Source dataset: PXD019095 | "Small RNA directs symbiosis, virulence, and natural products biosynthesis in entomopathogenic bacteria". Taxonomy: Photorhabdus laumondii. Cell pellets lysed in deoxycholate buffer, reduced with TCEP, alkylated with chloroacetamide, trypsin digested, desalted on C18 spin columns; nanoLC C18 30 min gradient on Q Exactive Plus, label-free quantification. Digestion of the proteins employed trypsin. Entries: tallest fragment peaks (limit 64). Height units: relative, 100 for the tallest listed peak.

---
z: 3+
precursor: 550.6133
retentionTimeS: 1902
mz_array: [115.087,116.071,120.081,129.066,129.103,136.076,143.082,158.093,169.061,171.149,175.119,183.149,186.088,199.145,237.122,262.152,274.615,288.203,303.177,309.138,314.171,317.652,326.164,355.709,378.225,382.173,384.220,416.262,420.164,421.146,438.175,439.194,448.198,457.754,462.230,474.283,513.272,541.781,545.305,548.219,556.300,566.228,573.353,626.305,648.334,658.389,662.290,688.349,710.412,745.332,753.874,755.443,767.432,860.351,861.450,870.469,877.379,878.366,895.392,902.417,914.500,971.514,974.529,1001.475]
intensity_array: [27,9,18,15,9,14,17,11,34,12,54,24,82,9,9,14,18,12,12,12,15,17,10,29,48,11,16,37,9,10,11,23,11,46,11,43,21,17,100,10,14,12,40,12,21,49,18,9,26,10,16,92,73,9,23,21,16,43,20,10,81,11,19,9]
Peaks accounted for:
y1 +R: 175.119
y2 +Q: 303.177
y3 +I: 416.262
y4 +E: 545.305
y5 +L: 658.389
y6 +P: 755.443
y6 2+: 378.225
y7 +D: 870.469
y8 +T: 971.514
b2 +QG: 186.088
b4 +DH: 438.175
b5 +Q: 566.228
b8 +ITD: 895.392
b8 2+: 448.198
b2-NH3: 169.061
b4-H2O: 420.164
b4-NH3: 421.146
b5-H2O: 548.219
b5-H2O 2+: 274.615
b6-NH3: 662.290
b7-NH3 2+: 382.173
b8-H2O: 877.379
b8-NH3: 878.366
b8-H2O 2+: 439.194
a2: 158.093
Best hit: QGDHQITDPLEIQR
Confidence: very high
Modified residues: none; Formula: C69H112N22O25; Monoisotopic mass: 1648.8169 Da; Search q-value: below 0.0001; From protein: Outer membrane protein assembly factor BamC (bamC, A0A6L9JHH5); Protein positions: 184-197; Neutral mass: 1648.818 Da
Apparently also in the isolation window: AAMTYHLNVVSAESR, charge 3, m/z 550.28; its peaks: b2 143.082, y2 262.152, y4 462.230, y6 648.334, y8 861.450, b8 902.417, y9 974.529, b9 1001.475